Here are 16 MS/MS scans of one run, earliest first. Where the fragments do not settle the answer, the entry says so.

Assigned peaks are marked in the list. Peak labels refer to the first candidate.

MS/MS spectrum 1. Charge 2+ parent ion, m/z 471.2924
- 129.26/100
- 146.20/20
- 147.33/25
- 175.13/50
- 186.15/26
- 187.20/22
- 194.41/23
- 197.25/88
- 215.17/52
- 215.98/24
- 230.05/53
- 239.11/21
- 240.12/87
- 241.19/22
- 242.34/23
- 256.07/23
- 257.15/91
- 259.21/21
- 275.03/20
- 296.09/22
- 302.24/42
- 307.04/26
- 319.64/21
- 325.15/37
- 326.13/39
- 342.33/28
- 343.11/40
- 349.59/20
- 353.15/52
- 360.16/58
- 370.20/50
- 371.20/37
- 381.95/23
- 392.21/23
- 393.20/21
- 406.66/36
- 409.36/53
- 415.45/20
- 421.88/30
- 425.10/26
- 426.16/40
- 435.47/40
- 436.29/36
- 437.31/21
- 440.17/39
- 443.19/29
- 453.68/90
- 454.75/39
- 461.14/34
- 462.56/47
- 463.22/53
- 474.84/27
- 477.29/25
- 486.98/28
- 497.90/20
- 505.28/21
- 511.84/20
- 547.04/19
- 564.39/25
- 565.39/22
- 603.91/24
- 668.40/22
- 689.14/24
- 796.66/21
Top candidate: no peptide assigned

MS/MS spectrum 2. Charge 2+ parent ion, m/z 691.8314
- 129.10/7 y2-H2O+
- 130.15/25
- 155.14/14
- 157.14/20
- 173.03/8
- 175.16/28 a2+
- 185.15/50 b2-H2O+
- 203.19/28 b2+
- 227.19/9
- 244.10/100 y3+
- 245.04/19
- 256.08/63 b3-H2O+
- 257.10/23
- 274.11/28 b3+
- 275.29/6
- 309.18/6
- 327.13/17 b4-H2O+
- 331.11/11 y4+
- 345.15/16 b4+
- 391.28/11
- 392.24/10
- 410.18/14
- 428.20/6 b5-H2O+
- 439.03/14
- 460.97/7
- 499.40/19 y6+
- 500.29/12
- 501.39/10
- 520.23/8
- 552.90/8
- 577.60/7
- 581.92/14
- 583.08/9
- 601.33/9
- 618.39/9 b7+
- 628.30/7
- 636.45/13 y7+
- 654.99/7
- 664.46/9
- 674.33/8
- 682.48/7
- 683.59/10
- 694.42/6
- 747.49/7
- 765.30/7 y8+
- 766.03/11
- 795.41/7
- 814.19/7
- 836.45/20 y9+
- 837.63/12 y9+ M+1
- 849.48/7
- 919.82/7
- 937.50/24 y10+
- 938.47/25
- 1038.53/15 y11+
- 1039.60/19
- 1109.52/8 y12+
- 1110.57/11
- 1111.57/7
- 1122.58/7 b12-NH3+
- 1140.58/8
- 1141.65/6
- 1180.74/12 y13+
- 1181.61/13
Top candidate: TTAATTAEHPASPGA (confidence 90%)
Monoisotopic mass: 1381.6474 Da
Precursor mass error: +0.6 ppm
Residues whose order the peaks leave open: P10-A11, P13-A15

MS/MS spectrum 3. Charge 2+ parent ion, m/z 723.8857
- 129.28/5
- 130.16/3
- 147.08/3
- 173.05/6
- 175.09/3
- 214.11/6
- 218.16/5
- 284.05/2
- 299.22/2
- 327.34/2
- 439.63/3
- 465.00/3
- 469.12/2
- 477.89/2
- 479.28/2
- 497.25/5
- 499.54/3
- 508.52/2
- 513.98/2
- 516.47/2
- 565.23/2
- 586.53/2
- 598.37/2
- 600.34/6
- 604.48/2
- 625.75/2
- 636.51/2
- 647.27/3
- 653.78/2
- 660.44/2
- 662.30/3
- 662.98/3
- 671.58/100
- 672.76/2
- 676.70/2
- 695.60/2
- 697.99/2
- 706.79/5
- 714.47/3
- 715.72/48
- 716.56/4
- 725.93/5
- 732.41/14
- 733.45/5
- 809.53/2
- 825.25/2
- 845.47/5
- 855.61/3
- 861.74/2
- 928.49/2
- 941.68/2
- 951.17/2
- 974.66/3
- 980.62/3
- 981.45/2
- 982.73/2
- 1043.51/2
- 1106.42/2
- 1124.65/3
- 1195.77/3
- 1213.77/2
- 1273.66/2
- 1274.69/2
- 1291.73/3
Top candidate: no reliable match

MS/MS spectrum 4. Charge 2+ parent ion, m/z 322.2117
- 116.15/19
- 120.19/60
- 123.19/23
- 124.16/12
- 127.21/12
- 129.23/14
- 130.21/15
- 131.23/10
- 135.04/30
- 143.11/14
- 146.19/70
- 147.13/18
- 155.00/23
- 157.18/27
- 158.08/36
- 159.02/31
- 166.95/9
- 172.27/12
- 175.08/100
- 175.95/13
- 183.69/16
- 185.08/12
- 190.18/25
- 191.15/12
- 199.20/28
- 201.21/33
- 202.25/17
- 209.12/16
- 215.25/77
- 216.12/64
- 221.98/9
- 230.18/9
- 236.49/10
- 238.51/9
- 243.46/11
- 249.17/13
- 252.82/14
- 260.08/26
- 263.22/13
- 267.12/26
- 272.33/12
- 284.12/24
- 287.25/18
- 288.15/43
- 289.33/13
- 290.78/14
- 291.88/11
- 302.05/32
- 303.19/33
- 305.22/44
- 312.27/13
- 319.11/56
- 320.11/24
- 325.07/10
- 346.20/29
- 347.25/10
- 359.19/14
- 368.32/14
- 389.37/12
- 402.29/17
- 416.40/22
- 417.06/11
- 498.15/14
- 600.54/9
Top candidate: no confident match

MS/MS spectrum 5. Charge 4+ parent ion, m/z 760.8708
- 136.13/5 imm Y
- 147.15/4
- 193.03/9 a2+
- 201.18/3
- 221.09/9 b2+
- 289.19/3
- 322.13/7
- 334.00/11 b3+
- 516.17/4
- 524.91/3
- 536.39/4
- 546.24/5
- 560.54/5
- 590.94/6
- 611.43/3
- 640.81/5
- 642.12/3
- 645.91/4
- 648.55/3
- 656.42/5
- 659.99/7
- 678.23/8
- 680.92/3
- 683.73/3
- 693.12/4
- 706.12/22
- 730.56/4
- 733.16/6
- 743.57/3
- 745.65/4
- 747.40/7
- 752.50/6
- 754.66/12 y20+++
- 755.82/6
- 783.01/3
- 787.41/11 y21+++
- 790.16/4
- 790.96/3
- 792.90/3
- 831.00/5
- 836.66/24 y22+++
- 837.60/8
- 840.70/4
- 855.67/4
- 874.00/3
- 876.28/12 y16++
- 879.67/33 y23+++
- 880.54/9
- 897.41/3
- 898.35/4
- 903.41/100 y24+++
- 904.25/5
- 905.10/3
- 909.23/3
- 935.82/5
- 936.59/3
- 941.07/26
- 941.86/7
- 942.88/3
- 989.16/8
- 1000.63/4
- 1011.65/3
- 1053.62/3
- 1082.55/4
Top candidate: GYLAEFVRQPEATTEKESSSERPEGSR (confidence 90%)
Monoisotopic mass: 3039.4534 Da
Precursor mass error: +0.2 ppm
Residues whose order the peaks leave open: G1-Y2, R8-E11, A12-R27

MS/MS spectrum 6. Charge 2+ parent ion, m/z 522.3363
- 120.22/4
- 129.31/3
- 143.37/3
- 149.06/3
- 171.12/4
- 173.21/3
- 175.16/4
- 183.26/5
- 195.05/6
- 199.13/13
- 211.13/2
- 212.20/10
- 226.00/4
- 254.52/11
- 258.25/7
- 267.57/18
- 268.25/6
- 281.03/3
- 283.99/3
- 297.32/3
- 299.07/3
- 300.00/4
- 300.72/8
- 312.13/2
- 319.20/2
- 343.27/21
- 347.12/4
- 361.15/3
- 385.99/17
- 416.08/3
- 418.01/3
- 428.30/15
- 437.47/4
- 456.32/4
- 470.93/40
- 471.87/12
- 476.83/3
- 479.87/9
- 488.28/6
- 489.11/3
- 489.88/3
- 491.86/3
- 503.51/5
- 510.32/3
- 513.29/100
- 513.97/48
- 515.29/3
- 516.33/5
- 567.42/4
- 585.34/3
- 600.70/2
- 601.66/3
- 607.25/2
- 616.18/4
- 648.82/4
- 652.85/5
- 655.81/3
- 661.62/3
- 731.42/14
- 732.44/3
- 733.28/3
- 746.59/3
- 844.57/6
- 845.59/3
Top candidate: no confident match

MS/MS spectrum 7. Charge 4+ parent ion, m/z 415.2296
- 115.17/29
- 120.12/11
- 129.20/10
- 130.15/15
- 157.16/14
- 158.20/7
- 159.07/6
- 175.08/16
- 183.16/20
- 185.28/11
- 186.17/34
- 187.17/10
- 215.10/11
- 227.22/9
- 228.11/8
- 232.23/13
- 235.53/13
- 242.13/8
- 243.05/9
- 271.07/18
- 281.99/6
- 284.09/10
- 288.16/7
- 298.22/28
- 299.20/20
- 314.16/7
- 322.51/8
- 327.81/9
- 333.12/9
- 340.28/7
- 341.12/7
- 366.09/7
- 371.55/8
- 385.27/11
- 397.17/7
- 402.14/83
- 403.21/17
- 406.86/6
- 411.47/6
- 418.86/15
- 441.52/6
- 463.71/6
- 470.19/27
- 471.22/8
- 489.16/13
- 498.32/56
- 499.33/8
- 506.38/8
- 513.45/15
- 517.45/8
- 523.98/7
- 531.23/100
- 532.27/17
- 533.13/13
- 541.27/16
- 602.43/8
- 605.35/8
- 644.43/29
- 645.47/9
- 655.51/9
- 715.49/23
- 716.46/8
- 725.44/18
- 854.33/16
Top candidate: no reliable match

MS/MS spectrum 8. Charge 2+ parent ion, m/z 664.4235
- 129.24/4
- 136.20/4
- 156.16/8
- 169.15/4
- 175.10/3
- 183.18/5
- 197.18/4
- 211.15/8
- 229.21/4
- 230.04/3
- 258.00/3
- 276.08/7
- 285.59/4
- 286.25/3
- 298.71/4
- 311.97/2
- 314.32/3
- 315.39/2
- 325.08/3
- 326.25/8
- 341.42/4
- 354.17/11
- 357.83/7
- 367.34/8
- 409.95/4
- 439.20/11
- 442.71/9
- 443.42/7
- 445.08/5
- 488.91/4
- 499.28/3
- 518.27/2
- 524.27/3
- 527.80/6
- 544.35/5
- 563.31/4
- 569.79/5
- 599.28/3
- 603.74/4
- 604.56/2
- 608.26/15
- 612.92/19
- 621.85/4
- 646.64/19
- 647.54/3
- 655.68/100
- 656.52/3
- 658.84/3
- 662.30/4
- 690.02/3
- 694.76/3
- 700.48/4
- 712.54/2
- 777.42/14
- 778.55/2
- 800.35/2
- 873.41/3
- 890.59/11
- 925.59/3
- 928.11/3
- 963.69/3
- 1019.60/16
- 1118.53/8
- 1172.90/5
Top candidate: unknown

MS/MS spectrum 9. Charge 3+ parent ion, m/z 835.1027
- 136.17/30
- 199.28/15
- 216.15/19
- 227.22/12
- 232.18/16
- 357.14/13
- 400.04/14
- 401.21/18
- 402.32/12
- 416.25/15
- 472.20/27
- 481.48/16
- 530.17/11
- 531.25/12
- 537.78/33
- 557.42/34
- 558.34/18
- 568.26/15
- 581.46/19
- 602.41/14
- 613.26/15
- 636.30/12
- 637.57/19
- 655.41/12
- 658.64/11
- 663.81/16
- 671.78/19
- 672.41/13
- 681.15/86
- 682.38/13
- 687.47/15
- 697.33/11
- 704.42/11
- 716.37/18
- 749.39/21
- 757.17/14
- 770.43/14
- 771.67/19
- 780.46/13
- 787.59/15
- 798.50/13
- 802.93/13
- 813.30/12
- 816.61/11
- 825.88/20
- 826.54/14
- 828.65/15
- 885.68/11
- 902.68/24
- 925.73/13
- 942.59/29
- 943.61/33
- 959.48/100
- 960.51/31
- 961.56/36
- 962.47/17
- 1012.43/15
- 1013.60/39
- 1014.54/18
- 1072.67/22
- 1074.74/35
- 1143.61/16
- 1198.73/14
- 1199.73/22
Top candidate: unidentified

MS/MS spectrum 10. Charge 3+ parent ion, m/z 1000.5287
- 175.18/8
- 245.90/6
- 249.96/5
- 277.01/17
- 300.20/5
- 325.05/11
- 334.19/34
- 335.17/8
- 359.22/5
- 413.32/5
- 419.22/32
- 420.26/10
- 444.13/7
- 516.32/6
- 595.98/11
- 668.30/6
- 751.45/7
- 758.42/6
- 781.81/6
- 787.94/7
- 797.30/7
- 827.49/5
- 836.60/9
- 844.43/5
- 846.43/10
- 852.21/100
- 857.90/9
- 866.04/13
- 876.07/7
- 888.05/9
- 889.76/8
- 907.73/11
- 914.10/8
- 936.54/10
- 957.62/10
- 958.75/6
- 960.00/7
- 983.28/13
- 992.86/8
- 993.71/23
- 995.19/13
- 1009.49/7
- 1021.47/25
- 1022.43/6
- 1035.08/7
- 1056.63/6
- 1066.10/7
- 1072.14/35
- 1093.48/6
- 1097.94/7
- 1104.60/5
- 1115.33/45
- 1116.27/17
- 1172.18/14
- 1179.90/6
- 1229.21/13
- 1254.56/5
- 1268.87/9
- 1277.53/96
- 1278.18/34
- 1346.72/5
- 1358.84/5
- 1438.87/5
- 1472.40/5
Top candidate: unassigned

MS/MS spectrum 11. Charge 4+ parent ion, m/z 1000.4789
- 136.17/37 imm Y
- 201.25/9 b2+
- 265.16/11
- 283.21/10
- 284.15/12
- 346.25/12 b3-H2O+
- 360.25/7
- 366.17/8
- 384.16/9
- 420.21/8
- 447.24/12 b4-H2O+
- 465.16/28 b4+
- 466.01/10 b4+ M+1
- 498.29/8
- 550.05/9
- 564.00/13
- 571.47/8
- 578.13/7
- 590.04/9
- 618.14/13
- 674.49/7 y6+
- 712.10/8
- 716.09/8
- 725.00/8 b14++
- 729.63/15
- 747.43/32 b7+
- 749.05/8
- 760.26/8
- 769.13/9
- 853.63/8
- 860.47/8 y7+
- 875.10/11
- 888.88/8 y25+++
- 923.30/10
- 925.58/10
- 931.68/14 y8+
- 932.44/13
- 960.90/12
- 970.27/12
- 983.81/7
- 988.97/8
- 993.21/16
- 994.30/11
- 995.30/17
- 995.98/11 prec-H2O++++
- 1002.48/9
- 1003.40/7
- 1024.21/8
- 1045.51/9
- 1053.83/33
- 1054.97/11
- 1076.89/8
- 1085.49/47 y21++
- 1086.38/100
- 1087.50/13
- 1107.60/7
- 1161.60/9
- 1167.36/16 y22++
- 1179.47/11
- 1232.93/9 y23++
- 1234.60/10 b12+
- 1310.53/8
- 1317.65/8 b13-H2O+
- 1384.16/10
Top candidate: VTYTPGQPYVGATLSMYPAPGSHGGM(ox)GNFIAWDNLQGK (confidence 85%)
Monoisotopic mass: 3997.8767 Da
Precursor mass error: +2.4 ppm
Residues whose order the peaks leave open: V1-T2, Y3-T4, P5-Q7, P8-A12, P18-I30, D33-K38

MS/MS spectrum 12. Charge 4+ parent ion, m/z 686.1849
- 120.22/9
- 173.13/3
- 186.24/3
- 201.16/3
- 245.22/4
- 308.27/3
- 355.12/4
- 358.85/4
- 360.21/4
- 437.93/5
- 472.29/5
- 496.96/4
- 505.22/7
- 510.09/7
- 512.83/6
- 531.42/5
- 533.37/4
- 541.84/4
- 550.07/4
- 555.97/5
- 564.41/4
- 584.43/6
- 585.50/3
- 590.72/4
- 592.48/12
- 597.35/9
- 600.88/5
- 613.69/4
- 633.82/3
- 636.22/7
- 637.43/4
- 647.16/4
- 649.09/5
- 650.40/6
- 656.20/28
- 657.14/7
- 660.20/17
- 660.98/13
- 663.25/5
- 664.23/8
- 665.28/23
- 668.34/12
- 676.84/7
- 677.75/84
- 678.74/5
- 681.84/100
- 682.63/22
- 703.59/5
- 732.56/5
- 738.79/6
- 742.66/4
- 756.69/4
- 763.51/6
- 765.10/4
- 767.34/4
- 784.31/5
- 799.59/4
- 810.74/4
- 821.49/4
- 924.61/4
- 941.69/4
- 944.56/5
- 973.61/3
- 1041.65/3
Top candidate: not identified

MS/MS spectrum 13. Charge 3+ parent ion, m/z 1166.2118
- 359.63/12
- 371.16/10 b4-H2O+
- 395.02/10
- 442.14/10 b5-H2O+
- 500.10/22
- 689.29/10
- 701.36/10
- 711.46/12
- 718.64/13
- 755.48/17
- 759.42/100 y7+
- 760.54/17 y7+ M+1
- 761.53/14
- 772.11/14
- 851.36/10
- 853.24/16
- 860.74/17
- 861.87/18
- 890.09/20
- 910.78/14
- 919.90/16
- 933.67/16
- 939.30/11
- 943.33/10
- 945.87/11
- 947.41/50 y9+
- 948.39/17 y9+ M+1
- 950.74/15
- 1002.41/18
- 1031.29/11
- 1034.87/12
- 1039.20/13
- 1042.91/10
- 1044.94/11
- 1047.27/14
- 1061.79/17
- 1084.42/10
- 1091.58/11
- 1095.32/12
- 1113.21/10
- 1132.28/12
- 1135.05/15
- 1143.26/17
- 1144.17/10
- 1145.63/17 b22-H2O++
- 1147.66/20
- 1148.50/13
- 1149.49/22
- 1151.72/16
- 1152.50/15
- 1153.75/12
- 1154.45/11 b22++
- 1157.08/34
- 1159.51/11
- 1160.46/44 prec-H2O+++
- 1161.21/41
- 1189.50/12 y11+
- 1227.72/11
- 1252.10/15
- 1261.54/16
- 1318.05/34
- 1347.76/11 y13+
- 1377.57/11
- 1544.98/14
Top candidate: ETSAAQFTGEIDHFSQAVTEGTEISTPGEMGLR (confidence 60%)

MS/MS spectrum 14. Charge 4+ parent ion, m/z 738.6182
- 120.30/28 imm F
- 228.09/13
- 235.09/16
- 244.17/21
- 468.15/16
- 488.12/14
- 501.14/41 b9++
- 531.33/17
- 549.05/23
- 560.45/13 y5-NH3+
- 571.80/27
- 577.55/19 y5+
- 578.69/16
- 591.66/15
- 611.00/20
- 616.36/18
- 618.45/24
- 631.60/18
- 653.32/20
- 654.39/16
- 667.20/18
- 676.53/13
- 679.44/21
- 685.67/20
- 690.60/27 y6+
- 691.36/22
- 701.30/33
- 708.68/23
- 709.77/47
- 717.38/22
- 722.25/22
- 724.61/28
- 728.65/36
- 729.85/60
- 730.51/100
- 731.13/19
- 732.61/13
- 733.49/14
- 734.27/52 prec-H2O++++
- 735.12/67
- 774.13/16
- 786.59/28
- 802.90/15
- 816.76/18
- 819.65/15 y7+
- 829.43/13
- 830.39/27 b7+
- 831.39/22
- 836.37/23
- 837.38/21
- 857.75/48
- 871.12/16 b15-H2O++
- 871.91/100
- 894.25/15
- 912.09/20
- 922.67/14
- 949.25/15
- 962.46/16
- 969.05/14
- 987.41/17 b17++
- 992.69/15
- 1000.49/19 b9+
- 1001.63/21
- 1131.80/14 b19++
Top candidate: RLTEAMQVAPHFYLTVDC(cam)ELDALMK (confidence 30%)

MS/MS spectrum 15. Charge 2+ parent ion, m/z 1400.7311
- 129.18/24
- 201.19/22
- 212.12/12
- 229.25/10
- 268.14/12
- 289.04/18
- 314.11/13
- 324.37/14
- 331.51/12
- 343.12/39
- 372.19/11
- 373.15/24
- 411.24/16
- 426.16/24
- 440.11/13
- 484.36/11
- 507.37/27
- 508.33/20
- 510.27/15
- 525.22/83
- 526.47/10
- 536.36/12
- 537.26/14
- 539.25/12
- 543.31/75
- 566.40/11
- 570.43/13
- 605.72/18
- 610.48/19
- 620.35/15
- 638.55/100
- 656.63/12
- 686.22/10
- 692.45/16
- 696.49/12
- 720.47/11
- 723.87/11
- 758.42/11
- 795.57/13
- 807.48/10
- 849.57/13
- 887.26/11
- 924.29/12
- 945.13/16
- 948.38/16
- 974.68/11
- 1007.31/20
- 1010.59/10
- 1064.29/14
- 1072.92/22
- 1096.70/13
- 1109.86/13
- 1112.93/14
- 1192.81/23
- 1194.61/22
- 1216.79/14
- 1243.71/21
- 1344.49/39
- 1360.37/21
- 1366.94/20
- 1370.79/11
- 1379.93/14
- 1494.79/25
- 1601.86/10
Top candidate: no reliable match

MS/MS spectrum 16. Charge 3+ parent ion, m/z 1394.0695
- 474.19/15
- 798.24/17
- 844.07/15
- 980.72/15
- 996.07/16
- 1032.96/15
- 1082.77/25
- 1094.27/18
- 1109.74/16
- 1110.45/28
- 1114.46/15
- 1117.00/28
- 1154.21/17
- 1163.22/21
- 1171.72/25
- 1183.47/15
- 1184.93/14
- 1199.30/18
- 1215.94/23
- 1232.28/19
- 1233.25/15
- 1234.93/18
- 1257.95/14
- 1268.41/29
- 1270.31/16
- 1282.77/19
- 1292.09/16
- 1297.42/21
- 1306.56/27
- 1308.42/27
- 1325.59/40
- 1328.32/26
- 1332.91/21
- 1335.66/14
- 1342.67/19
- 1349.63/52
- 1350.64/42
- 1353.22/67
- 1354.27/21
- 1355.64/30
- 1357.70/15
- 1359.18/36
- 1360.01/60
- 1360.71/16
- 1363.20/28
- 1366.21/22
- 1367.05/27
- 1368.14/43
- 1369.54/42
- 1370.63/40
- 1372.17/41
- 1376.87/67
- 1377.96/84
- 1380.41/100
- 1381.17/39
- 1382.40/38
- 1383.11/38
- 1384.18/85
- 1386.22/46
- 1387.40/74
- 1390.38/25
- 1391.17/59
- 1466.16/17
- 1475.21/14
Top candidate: no peptide assigned

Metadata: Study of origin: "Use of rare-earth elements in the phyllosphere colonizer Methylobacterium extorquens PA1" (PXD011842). Organism: Methylorubrum extorquens PA1. Experimental condition: strain: PA1; material: bacterial cells; setting: in planta (Arabidopsis thaliana phyllosphere). Proteins were cut into peptides with trypsin. These are HCD spectra acquired on Orbitrap Fusion. MS2 resolution: low (0.5 m/z tolerance).